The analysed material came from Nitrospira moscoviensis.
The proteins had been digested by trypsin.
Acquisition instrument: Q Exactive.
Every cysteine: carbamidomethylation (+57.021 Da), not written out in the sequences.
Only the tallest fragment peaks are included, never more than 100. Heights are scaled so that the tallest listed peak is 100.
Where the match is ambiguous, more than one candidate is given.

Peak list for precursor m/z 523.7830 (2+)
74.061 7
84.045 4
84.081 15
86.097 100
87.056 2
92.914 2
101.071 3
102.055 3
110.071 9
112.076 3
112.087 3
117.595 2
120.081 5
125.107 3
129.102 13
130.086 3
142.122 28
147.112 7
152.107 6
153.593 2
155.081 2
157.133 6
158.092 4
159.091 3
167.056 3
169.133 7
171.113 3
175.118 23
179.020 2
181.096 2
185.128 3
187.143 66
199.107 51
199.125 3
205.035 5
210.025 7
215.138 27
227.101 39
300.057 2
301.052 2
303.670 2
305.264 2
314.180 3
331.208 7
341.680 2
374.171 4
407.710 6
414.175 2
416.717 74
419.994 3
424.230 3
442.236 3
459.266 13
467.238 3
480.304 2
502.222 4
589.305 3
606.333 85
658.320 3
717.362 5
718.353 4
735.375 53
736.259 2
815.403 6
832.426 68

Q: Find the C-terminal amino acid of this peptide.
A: The residue is arginine (R).

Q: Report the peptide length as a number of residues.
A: It contains 8 residues.

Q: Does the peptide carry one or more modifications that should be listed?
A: Yes, the peptide bears formylation on K7.

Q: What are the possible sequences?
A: ITPEFQK[Formyl]R
Posterior probability: 90%
Could also be: none close

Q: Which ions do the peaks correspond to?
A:
74.061  imm T
84.045  imm E-H2O
86.097  imm L/I
101.071  imm Q
102.055  imm E
112.087  imm R-NH3
120.081  imm F
158.092  y1-NH3
171.113  internal TP-CO
175.118  y1
181.096  internal TP-H2O
187.143  a2
199.107  internal TP
215.138  b2
227.101  internal PE
303.670  y4++
314.180  y2-NH3
331.208  y2
374.171  internal PEF
407.710  y6-H2O++
416.717  y6++
442.236  y3-NH3
459.266  y3
467.238  y7++
589.305  y4-NH3
606.333  y4
658.320  internal PEFQK[Formyl]
717.362  y5-H2O
718.353  y5-NH3
735.375  y5
815.403  y6-NH3
832.426  y6

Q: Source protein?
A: Peroxiredoxin (bcp3, A0A0K2GCR5), residues 55 to 62.

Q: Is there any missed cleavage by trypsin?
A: No, none.

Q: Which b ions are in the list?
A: b2.